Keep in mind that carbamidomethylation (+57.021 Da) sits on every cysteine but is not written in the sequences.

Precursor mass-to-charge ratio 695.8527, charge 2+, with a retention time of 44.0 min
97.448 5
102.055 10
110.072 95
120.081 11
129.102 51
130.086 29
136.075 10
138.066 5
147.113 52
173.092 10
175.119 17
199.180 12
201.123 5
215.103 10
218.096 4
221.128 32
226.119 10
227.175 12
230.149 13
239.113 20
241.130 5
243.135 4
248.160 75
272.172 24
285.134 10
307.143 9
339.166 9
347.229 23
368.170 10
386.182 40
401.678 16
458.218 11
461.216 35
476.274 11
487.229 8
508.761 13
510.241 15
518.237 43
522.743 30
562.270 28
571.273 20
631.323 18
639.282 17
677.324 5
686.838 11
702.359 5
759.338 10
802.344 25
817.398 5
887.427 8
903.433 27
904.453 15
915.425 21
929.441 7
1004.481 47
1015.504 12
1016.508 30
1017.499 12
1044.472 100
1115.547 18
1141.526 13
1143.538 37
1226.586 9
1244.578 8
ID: TRHDEYLEVTK
Estimated confidence: 99%
Modified residues: none; Theoretical neutral mass: 1389.6888 Da; Mass error: +1.4 ppm; Share of listed intensity explained: 53%; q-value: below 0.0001; Neutral mass: 1389.691 Da; Order taken from the database: T1-D4
Peak labels: [(147.113, "y1"), (248.160, "y2"), (347.229, "y3"), (476.274, "y4"), (510.241, "b4"), (639.282, "b5"), (802.344, "b6"), (401.678, "b6++"), (915.425, "b7"), (458.218, "b7++"), (1044.472, "b8"), (522.743, "b8++"), (1143.538, "b9"), (1244.578, "b10"), (129.102, "y1-H2O"), (130.086, "y1-NH3"), (230.149, "y2-H2O"), (1115.547, "y9-H2O"), (241.130, "b2-NH3"), (1226.586, "b10-H2O"), (686.838, "prec-H2O++"), (201.123, "int. VT"), (243.135, "int. LE"), (102.055, "imm E"), (110.072, "imm H"), (136.075, "imm Y")]

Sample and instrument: The origin of the sample is Mus musculus. Sample details: material: whole brain lysate immunoprecipitate; treatment: anti-Gαo IP, GTPγS; dose: 100 µM nucleotide; extract: gel plug in-gel tryptic digest. Protein cleavage by trypsin. Precursors were fragmented using HCD; instrument: Q Exactive Plus.